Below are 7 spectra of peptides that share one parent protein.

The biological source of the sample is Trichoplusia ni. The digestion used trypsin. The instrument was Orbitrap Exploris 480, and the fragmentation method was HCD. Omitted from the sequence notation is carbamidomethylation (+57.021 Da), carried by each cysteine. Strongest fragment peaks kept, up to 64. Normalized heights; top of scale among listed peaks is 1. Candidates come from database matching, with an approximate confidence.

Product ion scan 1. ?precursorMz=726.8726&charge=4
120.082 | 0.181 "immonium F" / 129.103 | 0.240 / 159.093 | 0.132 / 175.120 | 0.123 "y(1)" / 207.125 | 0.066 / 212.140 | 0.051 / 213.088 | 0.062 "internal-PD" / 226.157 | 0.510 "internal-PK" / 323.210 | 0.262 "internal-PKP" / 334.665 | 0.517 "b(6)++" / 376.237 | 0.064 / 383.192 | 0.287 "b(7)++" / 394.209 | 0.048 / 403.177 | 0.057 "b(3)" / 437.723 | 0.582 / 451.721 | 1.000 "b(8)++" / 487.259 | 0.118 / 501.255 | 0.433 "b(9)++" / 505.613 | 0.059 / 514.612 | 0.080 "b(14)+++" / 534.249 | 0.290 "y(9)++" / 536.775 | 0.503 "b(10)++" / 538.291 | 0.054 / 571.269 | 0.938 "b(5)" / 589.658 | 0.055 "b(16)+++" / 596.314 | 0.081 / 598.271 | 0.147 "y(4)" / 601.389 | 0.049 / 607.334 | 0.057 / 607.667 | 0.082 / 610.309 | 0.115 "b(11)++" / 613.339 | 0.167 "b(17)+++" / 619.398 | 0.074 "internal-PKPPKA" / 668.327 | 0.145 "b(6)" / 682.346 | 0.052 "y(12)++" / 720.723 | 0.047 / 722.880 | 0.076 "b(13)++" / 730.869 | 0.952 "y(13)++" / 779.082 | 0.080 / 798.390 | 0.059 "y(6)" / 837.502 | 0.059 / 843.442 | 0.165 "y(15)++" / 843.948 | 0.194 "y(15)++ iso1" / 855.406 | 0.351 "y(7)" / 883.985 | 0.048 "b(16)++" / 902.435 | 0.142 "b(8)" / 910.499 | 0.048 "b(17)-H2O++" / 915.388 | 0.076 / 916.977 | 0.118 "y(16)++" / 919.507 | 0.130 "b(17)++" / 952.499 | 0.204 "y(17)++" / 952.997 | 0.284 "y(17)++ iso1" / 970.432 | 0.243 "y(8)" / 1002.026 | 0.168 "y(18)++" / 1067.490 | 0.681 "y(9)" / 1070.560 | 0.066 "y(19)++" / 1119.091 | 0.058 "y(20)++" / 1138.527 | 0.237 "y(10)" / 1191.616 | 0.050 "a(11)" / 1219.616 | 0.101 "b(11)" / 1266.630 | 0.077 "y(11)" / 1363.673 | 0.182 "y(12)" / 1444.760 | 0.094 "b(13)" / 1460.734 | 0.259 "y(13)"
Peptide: DRMPAPPHVAFPKPPKAPDGSLMYER
Match probability: 99%

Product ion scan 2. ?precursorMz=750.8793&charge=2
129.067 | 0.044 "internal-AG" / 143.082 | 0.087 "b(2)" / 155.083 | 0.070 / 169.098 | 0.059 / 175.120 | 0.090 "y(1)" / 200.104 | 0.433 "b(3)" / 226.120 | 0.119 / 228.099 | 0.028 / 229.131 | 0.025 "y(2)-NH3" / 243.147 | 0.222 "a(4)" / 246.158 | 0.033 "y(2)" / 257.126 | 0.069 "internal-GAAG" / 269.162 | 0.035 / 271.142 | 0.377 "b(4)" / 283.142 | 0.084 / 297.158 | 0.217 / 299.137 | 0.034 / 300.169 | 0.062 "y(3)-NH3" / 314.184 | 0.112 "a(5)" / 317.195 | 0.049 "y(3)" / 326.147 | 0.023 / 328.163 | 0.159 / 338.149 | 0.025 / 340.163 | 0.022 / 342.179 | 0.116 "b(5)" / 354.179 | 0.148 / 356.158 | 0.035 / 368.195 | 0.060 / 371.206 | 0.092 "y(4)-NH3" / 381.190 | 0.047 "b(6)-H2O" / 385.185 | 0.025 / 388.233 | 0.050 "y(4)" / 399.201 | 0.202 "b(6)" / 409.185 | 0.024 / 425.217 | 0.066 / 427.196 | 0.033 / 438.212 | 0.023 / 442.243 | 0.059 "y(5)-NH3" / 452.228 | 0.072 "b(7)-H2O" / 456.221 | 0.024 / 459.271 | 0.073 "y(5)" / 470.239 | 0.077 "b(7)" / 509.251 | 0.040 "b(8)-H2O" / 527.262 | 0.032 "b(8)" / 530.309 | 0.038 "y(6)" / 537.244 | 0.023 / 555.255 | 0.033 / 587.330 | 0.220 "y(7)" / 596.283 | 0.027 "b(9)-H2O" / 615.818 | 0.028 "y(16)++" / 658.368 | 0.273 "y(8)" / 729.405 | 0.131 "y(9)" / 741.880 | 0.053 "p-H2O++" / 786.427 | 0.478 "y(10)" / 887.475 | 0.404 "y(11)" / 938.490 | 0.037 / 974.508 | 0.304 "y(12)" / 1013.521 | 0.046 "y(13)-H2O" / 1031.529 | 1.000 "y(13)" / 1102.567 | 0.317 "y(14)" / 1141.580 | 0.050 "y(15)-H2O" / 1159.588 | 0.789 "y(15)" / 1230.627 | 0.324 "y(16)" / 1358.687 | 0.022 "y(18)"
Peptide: AAGAAGAGSTGAAGAAAAAR
Match probability: 99%

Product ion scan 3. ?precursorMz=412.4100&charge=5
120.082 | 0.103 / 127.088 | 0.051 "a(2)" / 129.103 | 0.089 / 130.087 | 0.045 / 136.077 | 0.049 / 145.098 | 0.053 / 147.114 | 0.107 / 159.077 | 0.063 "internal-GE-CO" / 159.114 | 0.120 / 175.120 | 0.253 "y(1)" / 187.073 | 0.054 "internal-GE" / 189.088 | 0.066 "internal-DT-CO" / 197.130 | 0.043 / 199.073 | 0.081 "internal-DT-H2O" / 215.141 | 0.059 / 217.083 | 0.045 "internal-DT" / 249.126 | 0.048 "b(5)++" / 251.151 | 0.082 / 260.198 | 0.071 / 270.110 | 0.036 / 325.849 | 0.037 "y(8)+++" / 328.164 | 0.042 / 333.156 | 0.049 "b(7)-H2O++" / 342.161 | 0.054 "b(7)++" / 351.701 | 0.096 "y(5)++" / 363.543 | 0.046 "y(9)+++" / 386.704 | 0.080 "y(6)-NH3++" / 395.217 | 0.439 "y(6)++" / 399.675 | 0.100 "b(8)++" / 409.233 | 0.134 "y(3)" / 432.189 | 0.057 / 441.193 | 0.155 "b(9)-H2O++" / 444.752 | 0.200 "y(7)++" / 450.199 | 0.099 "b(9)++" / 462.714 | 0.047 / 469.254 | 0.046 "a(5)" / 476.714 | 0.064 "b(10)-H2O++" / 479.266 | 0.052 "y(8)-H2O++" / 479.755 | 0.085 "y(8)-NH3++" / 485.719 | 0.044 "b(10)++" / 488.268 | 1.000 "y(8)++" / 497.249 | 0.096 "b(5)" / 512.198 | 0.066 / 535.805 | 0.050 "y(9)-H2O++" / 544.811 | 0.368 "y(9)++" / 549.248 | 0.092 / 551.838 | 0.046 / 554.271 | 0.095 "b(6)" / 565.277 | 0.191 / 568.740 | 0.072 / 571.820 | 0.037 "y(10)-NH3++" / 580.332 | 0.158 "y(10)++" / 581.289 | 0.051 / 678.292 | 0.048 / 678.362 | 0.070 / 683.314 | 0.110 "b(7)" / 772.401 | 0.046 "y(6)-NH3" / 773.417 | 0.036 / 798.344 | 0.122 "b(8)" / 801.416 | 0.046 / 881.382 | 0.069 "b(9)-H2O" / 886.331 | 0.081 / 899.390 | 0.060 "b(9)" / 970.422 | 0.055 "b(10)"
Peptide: GPRGEGEDTALSVSHRPHR
Match probability: 99%

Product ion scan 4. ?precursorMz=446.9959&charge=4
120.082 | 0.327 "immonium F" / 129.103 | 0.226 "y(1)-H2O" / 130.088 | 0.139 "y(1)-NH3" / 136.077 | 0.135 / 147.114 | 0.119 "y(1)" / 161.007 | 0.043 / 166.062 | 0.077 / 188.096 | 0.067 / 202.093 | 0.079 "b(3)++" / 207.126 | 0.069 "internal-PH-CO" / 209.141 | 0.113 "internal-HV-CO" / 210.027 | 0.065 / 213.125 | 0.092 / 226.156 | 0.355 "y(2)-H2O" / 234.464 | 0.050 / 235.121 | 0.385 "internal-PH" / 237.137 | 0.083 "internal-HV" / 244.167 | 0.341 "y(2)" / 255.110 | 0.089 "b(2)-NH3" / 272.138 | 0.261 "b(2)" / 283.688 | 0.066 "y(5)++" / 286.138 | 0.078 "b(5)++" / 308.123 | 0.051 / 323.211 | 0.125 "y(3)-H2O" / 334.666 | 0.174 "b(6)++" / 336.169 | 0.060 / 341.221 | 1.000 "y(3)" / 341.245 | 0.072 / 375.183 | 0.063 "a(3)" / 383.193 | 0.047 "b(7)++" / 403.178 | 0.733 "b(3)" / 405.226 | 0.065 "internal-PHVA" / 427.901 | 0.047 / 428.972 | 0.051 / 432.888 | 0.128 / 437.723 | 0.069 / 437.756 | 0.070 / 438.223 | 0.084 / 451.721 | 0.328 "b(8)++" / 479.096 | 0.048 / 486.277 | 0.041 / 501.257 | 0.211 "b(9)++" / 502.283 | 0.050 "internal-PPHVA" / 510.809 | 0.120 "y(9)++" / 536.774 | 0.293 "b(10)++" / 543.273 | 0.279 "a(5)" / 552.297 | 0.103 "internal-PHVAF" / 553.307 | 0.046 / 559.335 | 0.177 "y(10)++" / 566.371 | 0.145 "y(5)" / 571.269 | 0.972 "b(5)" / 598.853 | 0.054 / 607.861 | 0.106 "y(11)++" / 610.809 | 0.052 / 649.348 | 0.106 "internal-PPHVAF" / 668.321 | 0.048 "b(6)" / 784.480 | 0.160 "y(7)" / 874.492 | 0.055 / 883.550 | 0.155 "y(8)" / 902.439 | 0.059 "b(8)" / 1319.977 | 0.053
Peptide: DRMPAPPHVAFPKPPK
Match probability: 99%

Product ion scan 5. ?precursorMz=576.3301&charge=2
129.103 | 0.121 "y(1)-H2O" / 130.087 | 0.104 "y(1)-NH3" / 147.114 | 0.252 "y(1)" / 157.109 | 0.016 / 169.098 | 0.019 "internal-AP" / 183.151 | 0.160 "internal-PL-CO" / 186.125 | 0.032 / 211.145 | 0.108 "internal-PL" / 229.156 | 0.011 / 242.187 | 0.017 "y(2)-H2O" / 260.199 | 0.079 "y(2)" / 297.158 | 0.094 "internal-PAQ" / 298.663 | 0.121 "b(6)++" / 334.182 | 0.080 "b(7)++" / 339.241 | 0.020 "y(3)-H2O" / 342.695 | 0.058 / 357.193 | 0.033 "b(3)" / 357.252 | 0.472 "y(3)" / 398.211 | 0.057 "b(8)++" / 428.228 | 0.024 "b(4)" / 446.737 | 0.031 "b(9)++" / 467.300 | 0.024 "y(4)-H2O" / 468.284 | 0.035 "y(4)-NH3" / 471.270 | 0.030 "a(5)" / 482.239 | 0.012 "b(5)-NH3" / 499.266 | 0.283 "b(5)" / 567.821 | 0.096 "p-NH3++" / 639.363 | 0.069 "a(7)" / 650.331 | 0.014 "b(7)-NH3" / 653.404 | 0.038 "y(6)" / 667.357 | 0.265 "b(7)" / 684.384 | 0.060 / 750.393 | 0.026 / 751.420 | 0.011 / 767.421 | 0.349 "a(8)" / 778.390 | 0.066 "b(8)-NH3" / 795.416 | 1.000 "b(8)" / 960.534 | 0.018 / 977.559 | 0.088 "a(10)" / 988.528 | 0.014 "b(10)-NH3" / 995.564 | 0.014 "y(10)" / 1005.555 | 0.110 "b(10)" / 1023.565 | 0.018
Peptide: RAEAAPAQPLK
Match probability: 99%

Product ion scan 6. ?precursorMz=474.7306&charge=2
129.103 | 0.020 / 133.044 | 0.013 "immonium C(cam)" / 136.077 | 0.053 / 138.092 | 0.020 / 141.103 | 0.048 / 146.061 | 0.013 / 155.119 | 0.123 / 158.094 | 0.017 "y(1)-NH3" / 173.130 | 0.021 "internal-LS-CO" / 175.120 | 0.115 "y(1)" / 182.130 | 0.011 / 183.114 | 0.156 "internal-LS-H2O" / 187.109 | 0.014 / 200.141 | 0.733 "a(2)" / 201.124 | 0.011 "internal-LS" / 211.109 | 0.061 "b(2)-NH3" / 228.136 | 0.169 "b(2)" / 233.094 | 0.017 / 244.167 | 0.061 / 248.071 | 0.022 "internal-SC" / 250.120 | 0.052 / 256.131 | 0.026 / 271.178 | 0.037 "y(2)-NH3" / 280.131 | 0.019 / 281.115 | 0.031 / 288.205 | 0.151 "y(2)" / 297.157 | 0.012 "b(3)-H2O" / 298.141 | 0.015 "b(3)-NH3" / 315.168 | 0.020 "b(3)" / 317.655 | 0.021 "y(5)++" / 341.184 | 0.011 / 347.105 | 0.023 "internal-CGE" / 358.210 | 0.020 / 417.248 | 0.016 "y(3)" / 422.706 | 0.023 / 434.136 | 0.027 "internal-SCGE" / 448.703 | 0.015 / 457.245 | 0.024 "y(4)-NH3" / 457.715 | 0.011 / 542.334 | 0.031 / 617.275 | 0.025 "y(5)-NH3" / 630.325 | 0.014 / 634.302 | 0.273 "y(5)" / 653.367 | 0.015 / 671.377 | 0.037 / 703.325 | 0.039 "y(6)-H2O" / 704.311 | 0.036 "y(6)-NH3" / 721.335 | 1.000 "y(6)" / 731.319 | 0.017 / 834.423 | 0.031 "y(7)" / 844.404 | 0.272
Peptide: NLSCGELR
Match probability: 99%

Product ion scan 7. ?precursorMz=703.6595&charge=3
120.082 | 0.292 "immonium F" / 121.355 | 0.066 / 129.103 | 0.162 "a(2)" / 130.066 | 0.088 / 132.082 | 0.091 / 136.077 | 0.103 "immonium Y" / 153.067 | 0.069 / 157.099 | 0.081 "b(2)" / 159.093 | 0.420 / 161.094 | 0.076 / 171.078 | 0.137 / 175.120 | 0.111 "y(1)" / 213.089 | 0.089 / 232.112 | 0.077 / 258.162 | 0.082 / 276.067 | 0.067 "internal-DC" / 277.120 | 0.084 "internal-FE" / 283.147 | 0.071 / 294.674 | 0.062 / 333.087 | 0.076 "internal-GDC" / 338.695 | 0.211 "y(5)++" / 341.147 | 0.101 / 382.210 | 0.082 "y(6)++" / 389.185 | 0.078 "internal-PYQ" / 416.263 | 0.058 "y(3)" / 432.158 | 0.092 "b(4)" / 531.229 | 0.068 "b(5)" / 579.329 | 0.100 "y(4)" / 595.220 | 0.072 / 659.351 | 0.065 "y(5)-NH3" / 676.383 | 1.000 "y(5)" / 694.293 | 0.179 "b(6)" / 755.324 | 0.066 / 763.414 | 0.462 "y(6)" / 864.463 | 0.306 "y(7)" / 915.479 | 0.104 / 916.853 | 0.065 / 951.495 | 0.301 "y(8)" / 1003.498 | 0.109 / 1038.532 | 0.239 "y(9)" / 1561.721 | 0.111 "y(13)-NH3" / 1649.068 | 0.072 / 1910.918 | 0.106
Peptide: VGDCVYFETSSTSPYQIR
Match probability: 99%

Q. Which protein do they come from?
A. Metastasis-associated protein MTA3 (LOC113504993, A0A7E5WRR6).

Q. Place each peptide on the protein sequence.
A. VGDCVYFETSSTSPYQIR (8-25), GPRGEGEDTALSVSHRPHR (472-490), AAGAAGAGSTGAAGAAAAAR (585-604), DRMPAPPHVAFPKPPK (641-656), DRMPAPPHVAFPKPPKAPDGSLMYER (641-666), RAEAAPAQPLK (677-687), NLSCGELR (792-799).

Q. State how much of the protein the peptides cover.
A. A total of 102 of 843 residues (12%).